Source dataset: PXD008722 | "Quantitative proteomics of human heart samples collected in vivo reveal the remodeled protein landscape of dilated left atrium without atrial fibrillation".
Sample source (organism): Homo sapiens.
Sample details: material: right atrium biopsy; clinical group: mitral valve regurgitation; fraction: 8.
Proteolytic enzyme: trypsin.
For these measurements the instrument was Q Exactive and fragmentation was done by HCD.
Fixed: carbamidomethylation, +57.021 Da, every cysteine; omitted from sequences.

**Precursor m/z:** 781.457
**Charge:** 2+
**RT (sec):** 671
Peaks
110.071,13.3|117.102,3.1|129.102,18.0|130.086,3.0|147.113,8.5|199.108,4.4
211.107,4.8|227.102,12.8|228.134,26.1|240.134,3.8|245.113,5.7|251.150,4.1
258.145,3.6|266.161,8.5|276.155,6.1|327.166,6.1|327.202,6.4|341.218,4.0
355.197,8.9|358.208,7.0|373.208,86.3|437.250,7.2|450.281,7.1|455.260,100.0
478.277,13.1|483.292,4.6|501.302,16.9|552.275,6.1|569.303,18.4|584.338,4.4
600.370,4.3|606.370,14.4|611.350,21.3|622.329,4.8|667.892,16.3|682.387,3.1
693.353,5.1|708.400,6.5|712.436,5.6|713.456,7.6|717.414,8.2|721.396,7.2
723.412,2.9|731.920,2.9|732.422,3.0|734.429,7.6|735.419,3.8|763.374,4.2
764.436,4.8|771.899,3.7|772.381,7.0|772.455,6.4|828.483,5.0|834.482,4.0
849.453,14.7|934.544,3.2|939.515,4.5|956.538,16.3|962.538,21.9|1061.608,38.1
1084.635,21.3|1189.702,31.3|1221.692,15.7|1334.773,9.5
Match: VQIHKQDIVKPEK, near certain
PTMs: none; Molecular formula: C70H120N20O20; Share of listed intensity explained: 70%; Cleavages seen: 12 of 12; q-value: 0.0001; From protein: Triadin (TRDN, Q13061); Protein positions: 538-550; Protein's organism: Homo sapiens; Neutral mass: 1560.899 Da; Order taken from the database: none
What each peak is: 110.071 -> imm. H | 129.102 -> y1-H2O | 130.086 -> y1-NH3 | 147.113 -> y1 | 199.108 -> internal-PE-CO | 211.107 -> b2-NH3 | 227.102 -> internal-PE | 228.134 -> b2 | 251.150 -> internal-IH | 258.145 -> y2-H2O | 266.161 -> internal-HK | 276.155 -> y2 | 341.218 -> b3 | 355.197 -> y3-H2O | 373.208 -> y3 | 450.281 -> a4 | 478.277 -> b4 | 483.292 -> y4-H2O | 501.302 -> y4 | 600.370 -> y5 | 606.370 -> b5 | 611.350 -> y10²⁺ | 667.892 -> y11²⁺ | 708.400 -> b12²⁺ | 713.456 -> y6 | 723.412 -> y12-NH3²⁺ | 731.920 -> y12²⁺ | 732.422 -> y12²⁺+i | 734.429 -> b6 | 772.455 -> precursor-H2O²⁺ | 828.483 -> y7 | 849.453 -> b7 | 934.544 -> a8 | 939.515 -> y8-NH3 | 956.538 -> y8 | 962.538 -> b8 | 1061.608 -> b9 | 1084.635 -> y9 | 1189.702 -> b10 | 1221.692 -> y10 | 1334.773 -> y11